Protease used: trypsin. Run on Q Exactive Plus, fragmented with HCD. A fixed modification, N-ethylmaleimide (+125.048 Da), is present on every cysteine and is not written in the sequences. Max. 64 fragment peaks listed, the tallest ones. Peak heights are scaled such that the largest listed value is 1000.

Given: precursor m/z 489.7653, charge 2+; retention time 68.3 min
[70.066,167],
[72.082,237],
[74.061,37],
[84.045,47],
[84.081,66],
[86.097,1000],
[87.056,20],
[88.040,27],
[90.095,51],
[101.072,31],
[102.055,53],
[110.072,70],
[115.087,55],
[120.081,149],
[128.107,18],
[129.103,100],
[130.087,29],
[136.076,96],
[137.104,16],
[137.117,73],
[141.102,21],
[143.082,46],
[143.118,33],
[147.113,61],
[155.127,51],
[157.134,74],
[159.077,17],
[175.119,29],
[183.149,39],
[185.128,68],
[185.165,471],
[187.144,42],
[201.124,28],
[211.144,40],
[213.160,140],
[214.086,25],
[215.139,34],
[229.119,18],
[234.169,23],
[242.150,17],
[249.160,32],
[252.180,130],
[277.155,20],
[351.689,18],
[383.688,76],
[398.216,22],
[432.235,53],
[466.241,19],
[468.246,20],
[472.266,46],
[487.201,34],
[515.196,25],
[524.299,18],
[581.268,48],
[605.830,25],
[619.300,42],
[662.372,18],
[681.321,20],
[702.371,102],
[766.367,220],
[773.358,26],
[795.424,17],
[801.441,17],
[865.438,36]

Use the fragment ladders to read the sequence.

Neutral precursor mass: 977.516 Da, from m/z 489.7653 at charge 2+.

y series, read from the C-terminus, beginning at water plus a proton (19.018):
y1 155.127: +136.109 = K(+8.01)
y2 252.180: +97.053 = P
y4 472.266: +220.086 = a gap that could be G + Y
y5 619.300: +147.034 = M(+15.99)
y6 766.367: +147.067 = F
y7 865.438: +99.071 = V
Step from the final y ion to the whole peptide (MH+): 113.09 = L/I

That gives LVFM(+15.99){220.086}PK(+8.01); these steps do not settle the rest. Leu and Ile weigh the same, so both are written L.

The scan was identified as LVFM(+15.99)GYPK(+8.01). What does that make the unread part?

GY weighs 220.085, for the gap of 220.086.
Total: 977.514 Da calculated, 977.516 Da from the precursor.

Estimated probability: 0.99
Peak identities: 155.127 -> y1 | 252.180 -> y2 | 472.266 -> y4 | 619.300 -> y5 | 766.367 -> y6 | 383.688 -> y6^2 | 865.438 -> y7 | 213.160 -> b2 | 137.117 -> y1-18 | 234.169 -> y2-18 | 398.216 -> y3-17 | 702.371 -> y6-64 | 351.689 -> y6-64^2 | 801.441 -> y7-64 | 185.165 -> a2 | 515.196 -> int FM(+15.99)GY | 70.066 -> imm P | 72.082 -> imm V | 86.097 -> imm L/I | 120.081 -> imm F | 136.076 -> imm Y